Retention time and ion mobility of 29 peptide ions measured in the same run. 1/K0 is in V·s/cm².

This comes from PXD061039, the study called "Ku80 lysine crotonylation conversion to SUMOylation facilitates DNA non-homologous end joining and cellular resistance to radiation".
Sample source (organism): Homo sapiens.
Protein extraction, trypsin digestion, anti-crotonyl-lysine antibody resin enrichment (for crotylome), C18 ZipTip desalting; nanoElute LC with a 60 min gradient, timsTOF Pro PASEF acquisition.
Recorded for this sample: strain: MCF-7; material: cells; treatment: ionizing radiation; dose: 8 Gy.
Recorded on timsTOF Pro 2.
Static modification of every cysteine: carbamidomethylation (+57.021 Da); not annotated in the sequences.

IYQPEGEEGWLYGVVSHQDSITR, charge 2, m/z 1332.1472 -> 1/K0 1.333, RT 60.9 min
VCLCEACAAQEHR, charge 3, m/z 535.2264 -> 1/K0 0.842, RT 8.7 min
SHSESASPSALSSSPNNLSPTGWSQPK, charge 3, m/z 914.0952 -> 1/K0 0.981, RT 33.6 min
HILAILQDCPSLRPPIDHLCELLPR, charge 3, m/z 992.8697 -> 1/K0 1.093, RT 76.5 min
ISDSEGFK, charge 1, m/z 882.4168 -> 1/K0 1.142, RT 7.0 min
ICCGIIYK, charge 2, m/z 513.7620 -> 1/K0 0.857, RT 18.6 min
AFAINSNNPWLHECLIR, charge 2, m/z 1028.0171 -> 1/K0 1.257, RT 57.3 min
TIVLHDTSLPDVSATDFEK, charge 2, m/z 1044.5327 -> 1/K0 1.217, RT 68.0 min
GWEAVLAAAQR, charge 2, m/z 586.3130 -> 1/K0 0.954, RT 46.3 min
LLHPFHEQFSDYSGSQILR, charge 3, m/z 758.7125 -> 1/K0 0.960, RT 42.5 min
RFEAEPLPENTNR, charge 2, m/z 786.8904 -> 1/K0 1.022, RT 13.7 min
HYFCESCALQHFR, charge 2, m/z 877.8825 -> 1/K0 1.149, RT 22.6 min
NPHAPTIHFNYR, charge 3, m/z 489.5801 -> 1/K0 0.824, RT 16.7 min
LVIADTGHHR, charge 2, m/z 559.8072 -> 1/K0 0.927, RT 3.6 min
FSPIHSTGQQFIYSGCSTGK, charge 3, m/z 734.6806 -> 1/K0 0.905, RT 30.8 min
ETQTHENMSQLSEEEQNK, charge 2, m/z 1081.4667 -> 1/K0 1.186, RT 8.4 min
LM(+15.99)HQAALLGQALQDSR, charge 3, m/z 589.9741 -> 1/K0 0.830, RT 28.3 min
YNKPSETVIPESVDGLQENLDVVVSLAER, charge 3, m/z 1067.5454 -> 1/K0 1.070, RT 80.8 min
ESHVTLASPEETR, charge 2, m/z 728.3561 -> 1/K0 1.009, RT 9.2 min
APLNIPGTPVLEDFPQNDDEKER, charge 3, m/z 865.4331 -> 1/K0 0.978, RT 58.2 min
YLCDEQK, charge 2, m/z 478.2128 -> 1/K0 0.825, RT 1.8 min
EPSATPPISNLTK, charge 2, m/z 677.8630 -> 1/K0 0.990, RT 26.3 min
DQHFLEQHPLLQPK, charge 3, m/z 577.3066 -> 1/K0 0.922, RT 26.8 min
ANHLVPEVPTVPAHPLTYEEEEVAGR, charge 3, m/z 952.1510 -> 1/K0 1.069, RT 49.0 min
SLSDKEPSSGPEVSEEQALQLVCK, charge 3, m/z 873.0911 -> 1/K0 0.963, RT 45.6 min
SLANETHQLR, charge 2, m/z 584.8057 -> 1/K0 0.921, RT 6.5 min
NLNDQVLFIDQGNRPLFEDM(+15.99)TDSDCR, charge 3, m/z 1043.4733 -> 1/K0 1.044, RT 61.4 min
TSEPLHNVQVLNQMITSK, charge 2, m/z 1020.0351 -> 1/K0 1.192, RT 46.8 min
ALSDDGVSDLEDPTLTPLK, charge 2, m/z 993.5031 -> 1/K0 1.183, RT 57.4 min